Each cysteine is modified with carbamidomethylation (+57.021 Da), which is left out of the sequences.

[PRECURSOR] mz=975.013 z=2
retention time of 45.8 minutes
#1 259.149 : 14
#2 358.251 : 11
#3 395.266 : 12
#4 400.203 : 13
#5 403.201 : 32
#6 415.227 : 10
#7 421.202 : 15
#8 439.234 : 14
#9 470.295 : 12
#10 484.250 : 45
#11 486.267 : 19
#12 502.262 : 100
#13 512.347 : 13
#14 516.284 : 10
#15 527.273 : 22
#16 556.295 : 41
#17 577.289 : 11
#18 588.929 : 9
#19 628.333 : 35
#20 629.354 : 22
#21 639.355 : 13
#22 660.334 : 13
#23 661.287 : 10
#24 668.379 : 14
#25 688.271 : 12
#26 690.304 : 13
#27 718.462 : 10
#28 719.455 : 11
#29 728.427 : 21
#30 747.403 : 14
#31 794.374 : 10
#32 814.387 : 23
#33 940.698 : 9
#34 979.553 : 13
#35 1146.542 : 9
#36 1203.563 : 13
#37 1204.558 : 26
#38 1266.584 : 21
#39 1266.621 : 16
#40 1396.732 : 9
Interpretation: SFVSVILGGFGADAAAAGPGGK (0.90)
Mods: none
Formula: C88H137N23O27
Intensity explained: 37%
Bond coverage: 7 of 21
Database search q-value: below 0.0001
Protein: NAD(P) transhydrogenase subunit beta (CCNA_03412, A0A0H3CEU9)
Protein positions: 274-295
Order not shown by the fragments: S1-S4, V5-L7, G9-A12, D13-A14, G18-K22
Annotated peaks: 415.23: y5, 486.27: y6, 628.33: y8, 814.39: y10, 1146.54: y14, 1203.56: y15, 421.20: b4, 403.20: b4-18, 502.26: b5-18, 728.43: b7-18

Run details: Taxon: Caulobacter vibrioides NA1000. Experimental condition: strain: NA1000; material: whole cells. Digestion enzyme: trypsin. The mass spectrometer used for acquisition was timsTOF Pro.